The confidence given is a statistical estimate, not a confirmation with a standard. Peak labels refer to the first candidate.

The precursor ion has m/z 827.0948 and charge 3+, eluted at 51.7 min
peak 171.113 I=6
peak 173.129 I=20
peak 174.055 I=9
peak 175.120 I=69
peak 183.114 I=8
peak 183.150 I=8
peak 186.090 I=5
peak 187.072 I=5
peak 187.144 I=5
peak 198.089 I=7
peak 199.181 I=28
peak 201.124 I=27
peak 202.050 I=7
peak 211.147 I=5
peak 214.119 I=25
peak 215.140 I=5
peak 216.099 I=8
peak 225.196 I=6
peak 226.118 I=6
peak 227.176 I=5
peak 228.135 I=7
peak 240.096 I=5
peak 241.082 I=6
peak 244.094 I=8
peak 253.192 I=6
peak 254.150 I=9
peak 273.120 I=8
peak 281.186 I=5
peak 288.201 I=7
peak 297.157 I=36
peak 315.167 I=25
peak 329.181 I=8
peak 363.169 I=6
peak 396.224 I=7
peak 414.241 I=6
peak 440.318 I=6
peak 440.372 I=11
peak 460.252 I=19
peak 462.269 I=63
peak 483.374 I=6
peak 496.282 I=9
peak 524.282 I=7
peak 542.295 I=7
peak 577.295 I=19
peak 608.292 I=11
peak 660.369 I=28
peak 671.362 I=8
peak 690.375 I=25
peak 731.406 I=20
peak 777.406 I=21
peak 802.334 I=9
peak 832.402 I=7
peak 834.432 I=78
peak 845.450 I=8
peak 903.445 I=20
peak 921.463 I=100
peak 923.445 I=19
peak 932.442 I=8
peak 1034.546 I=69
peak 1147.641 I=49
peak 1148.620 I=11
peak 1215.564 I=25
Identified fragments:
175.120: y1 +R
288.201: y2 +I
462.269: y4 +SS
577.295: y5 +D
690.375: y6 +I
777.406: y7 +S
834.432: y8 +G
921.463: y9 +S
1034.546: y10 +L
1147.641: y11 +I
214.119: b2 +VN
315.167: b3 +T
414.241: b4 +V
542.295: b5 +Q
932.442: b8 +FNE
903.445: y9-H2O
297.157: b3-H2O
396.224: b4-H2O
524.282: b5-H2O
671.362: b6-H2O
1215.564: b11-H2O
173.129: internal-TV-CO
183.114: internal-TV-H2O
198.089: internal-NT-H2O
199.181: internal-IL-CO
201.124: internal-TV
216.099: internal-NT
227.176: internal-IL
228.135: internal-VQ
244.094: internal-NE
329.181: internal-TVQ
Putative peptide: VNTVQFNEEATVILSGSIDSSIR [0.99]
Theoretical neutral mass: 2478.2602 Da | Bonds covered: 15 of 22 | Taxon: Homo sapiens | Order not shown by the fragments: V1-N2, F6-E8, E9-V12

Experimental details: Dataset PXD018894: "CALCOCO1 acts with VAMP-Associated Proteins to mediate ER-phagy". The sample is from Homo sapiens. Sample details: strain: Flp-In T-REx HEK293; material: cell lysate; genotype: stable expression of EGFP-CALCOCO1; treatment: bait: EGFP-CALCOCO1; extract: GFP immunoprecipitate. Cleaved with trypsin. Peptides were fragmented with HCD and the spectra were recorded on Q Exactive.